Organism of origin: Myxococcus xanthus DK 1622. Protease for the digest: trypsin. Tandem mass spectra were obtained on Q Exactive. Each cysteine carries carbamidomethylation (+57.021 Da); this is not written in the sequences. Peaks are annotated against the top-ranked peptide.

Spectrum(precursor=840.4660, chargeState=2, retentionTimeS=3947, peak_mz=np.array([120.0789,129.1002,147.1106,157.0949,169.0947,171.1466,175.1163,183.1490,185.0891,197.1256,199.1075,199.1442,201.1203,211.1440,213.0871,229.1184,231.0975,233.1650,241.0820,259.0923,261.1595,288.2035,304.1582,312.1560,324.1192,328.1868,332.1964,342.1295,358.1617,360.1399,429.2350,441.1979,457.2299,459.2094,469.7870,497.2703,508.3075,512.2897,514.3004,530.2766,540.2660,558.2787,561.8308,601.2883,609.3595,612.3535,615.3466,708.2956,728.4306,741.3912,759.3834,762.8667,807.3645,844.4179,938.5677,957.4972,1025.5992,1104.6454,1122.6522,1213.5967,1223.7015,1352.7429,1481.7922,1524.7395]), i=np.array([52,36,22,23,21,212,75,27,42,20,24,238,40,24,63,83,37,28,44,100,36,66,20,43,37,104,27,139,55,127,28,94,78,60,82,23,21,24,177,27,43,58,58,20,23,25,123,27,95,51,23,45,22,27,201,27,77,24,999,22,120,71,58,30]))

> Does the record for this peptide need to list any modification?
The answer is no.

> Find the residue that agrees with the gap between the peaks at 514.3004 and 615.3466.
The interval measures 101.0462 and matches threonine (T), residue mass 101.0477.

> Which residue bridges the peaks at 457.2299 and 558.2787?
The match is threonine (T): gap 101.0488, residue mass 101.0477.

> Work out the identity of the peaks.
  175.1163 y1 +R
  288.2035 y2 +L
  514.3004 y4 +PE
  615.3466 y5 +T
  728.4306 y6 +L
  938.5677 y8 +PI
  469.7870 y8++
  1025.5992 y9 +S
  1122.6522 y10 +P
  561.8308 y10++
  1223.7015 y11 +T
  612.3535 y11++
  1352.7429 y12 +E
  1481.7922 y13 +E
  741.3912 y13++
  199.1442 b2 +VV
  328.1868 b3 +E
  457.2299 b4 +E
  558.2787 b5 +T
  497.2703 y4-NH3
  1104.6454 y10-H2O
  540.2660 b5-H2O
  171.1466 a2
  429.2350 a4
  183.1490 int PI-CO
  199.1075 int TP
  211.1440 int PI
  213.0871 int ET-H2O
  229.1184 int VE
  231.0975 int ET
  241.0820 int EE-H2O
  259.0923 int EE
  342.1295 int EET-H2O
  358.1617 int VEE
  360.1399 int EET
  459.2094 int VEET
  609.3595 int PSPILT

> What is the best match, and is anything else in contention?
VVEETPSPILTPELR
Conf.: secure, 99%

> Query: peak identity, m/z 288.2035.
The ion observed at m/z 288.2035 is y2. It represents the last 2 residues (LR), charge 1+.